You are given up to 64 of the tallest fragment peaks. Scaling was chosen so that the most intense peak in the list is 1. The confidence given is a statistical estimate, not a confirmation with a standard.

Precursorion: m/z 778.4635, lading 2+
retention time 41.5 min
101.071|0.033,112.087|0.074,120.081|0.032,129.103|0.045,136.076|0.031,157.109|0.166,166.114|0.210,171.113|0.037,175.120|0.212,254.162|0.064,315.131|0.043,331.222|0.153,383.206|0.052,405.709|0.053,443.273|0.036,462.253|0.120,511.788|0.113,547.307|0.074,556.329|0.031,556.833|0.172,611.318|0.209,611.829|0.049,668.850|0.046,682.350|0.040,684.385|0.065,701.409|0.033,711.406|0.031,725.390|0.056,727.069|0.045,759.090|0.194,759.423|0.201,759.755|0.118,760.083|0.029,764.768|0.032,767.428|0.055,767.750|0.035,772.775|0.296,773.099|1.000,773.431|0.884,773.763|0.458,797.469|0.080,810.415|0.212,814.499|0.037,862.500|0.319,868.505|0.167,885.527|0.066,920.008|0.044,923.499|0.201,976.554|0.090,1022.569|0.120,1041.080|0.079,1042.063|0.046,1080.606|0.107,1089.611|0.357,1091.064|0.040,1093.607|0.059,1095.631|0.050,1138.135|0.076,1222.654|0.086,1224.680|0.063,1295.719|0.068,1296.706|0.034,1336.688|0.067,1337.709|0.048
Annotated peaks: 101.071 = immonium Q | 129.103 = y1-H2O | 171.113 = b2 | 684.385 = y13-H2O 2+
Rank 1: VASQNAEILSVLLAK
Probability correct: 50%
Measured neutral mass: 1554.912 Da
Likely interfering peptide: RPEIDAQLVAENIALQLERR, charge 3, m/z 778.78; its peaks: 175.120 = y1 | 254.162 = b2 | 331.222 = y2 | 383.206 = b3 | 611.318 = b5 | 682.350 = b6 | 701.409 = y5 | 810.415 = b7 | 885.527 = y7 | 923.499 = b8 | 1022.569 = b9 | 1093.607 = b10 | 1336.688 = b12

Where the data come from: Experimental condition: material: cells; genotype: wild type; treatment: electron donor: methanol; dose: 20 mM; medium: sulfate basal medium with cobalt and vitamin B12; time: mid-exponential phase. Enzymatic digestion was performed using trypsin. Acquisition: HCD on Orbitrap Exploris 480.